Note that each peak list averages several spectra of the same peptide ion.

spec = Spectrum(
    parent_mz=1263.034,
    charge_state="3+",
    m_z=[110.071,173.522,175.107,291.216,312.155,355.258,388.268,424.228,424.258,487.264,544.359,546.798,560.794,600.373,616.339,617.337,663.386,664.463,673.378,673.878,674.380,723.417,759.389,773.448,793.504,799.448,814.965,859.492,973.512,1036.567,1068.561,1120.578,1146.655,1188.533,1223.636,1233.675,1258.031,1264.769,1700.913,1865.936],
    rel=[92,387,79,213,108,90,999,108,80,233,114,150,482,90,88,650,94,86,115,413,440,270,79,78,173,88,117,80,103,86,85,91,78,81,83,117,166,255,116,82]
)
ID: (itraq4)-K(itraq4)NC(cam)PNAFIIVVTNPVDVMVQLLHQHSGVPK(itraq4)
Probability: 0.90
Other contenders: none
Chemical formula: C162[13C]9H280N45[15N]3O44S2
Calculated mass: 3786.0802 Da
Explained peaks:
- imm H, 110.071
- y1+, 291.216
- int. PVD, 312.155
- y2+, 388.268
- b6++, 487.264
- y4+, 544.359
- b7++, 560.794
- b8++, 617.337
- a3+, 663.386
- b3-H2O+, 673.378
- b9++, 673.878
- b9++ isotope, 674.380
- b10++, 723.417
- b12-NH3++, 814.965
- b6+, 973.512
- b7+, 1120.578
- y9+, 1146.655
- b8+, 1233.675

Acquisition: Origin (species): Plasmodium falciparum. The fragments were produced by HCD.